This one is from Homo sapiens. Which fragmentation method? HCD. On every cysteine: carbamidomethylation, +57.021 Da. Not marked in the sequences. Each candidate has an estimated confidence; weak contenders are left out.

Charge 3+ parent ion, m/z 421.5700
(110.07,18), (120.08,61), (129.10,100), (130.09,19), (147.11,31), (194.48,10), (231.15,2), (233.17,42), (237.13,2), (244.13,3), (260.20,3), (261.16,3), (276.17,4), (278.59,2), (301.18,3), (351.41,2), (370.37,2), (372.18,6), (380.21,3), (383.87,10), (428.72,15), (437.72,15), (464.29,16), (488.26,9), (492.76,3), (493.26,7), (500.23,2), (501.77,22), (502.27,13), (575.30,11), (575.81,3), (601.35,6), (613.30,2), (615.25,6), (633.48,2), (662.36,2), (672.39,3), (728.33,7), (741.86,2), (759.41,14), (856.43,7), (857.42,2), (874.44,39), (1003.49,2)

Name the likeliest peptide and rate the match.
{"LFKDSAHGFLK": "99%"}

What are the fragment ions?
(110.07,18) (imm(H)), (120.08,61) (imm(F)), (129.10,100) (y1-18), (130.09,19) (y1-17), (147.11,31) (y1), (194.48,10) (n/a), (231.15,2) (n/a), (233.17,42) (a2), (237.13,2) (n/a), (244.13,3) (b4-17^2), (260.20,3) (y2), (261.16,3) (b2), (276.17,4) (int. FK), (278.59,2) (n/a), (301.18,3) (y5^2), (351.41,2) (n/a), (370.37,2) (n/a), (372.18,6) (n/a), (380.21,3) (y7^2), (383.87,10) (y10^3), (428.72,15) (b8^2), (437.72,15) (y8^2), (464.29,16) (y4), (488.26,9) (n/a), (492.76,3) (y9-18^2), (493.26,7) (b9-18^2), (500.23,2) (n/a), (501.77,22) (y9^2), (502.27,13) (n/a), (575.30,11) (y10^2), (575.81,3) (n/a), (601.35,6) (y5), (613.30,2) (n/a), (615.25,6) (n/a), (633.48,2) (n/a), (662.36,2) (b6), (672.39,3) (y6), (728.33,7) (n/a), (741.86,2) (n/a), (759.41,14) (y7), (856.43,7) (b8), (857.42,2) (y8-17), (874.44,39) (y8), (1003.49,2) (b9)